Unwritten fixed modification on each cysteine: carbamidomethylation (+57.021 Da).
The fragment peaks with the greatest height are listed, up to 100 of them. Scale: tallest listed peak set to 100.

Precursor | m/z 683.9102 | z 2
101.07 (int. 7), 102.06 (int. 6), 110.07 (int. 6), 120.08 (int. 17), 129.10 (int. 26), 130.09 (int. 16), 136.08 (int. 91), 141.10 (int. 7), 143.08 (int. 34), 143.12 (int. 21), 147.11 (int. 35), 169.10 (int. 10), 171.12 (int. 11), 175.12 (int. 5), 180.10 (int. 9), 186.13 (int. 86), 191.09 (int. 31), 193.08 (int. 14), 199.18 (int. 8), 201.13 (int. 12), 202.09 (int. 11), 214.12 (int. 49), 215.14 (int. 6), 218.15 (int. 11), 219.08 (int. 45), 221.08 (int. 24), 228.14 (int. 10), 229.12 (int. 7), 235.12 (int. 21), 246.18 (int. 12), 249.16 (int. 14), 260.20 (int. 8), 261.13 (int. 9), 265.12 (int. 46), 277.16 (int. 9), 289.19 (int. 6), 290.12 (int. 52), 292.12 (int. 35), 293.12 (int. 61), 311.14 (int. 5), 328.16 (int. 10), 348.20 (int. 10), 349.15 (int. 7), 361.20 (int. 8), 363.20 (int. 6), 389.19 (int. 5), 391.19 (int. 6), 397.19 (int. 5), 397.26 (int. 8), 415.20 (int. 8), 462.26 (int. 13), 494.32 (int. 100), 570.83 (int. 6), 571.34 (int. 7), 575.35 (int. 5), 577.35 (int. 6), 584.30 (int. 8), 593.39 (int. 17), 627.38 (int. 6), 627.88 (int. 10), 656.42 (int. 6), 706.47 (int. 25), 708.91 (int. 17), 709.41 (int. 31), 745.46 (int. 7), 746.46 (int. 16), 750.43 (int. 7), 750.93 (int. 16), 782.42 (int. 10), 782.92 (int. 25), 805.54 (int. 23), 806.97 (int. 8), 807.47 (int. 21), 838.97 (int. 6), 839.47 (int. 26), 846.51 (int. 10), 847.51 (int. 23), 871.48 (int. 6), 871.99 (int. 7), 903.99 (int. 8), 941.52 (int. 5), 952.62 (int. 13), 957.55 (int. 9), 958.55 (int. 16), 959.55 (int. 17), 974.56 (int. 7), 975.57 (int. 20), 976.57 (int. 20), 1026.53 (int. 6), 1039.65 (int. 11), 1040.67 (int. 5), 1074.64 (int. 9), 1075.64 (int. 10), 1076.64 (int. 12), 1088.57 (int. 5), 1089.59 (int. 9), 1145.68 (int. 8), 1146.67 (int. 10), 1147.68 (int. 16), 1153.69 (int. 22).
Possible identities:
#1 NVNSFVLVPHIK	0.90
Modifications: none | Molecular formula: C64H103N17O16 | Monoisotopic mass: 1365.7769 Da | Matched intensity: 29% | Bonds covered: 10 of 11 | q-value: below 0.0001 | From protein: PD-(D/E)XK motif protein (MX635_10175, A0AAW8REZ8) | Order taken from the database: N1-V2
Fragment matches: imm(H) at 110.07 | imm(F) at 120.08 | y1-H2O at 129.10 | y1-NH3 at 130.09 | y1 at 147.11 | a2 at 186.13 | b2 at 214.12 | y2 at 260.20 | b3-NH3 at 311.14 | b3 at 328.16 | int NSF at 349.15 | y3 at 397.26 | b4 at 415.20 | y4 at 494.32 | y5 at 593.39 | y6 at 706.47 | y7 at 805.54 | y8 at 952.62 | y9 at 1039.65 | y10 at 1153.69

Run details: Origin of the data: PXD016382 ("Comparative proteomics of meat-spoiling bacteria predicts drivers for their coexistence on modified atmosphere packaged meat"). The sample: material: bacterial cells; medium: meat simulation medium; time: exponential growth phase. Cleaved with trypsin. Spectra from Q Exactive HF-X, fragmentation method HCD.